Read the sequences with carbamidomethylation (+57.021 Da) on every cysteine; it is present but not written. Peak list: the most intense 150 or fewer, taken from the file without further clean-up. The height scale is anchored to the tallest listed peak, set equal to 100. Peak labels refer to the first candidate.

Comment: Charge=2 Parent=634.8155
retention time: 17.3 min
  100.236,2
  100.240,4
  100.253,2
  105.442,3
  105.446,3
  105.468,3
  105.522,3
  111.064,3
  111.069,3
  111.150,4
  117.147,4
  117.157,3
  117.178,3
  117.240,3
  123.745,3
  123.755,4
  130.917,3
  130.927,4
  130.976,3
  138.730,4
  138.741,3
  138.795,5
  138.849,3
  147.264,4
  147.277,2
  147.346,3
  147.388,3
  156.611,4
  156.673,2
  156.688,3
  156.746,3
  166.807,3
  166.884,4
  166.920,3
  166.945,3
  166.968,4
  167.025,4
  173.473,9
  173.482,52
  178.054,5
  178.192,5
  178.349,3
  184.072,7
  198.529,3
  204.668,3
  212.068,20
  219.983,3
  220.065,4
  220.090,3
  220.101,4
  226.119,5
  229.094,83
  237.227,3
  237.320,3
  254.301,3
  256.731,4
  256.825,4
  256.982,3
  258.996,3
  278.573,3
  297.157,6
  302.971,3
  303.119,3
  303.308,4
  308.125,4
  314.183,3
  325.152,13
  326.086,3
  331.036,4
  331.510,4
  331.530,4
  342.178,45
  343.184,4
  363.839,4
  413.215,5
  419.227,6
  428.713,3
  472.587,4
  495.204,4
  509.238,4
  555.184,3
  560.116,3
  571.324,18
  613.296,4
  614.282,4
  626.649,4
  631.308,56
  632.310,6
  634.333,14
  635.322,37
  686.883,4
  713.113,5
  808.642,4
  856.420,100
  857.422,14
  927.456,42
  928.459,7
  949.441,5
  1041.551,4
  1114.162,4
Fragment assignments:
mz,ion
419.227,y4
631.308,y6
856.420,y8
428.713,y8++
927.456,y9
229.094,b2
342.178,b3
413.215,b4
613.296,y6-H2O
614.282,y6-NH3
212.068,b2-NH3
325.152,b3-NH3
314.183,a3
226.119,internal-PQ
297.157,internal-APQ
509.238,internal-PQPDA
343.184,b3 M+1
632.310,y6 M+1
857.422,y8 M+1
928.459,y9 M+1
Suggested sequence: NNIAPQPDASNK - 75%

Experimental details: Organism of origin: Nitratidesulfovibrio vulgaris str. Hildenborough. The sample: strain: Hildenborough DSM 644; material: whole cell pellet; treatment: no sulfamethoxazole; dose: 0 µM; medium: hydrogen, acetate, sulfate; time: day 31, late stationary phase; extract: tryptic digest of crude extract. Digestion protease: trypsin. Recorded with HCD fragmentation (instrument: Orbitrap Fusion).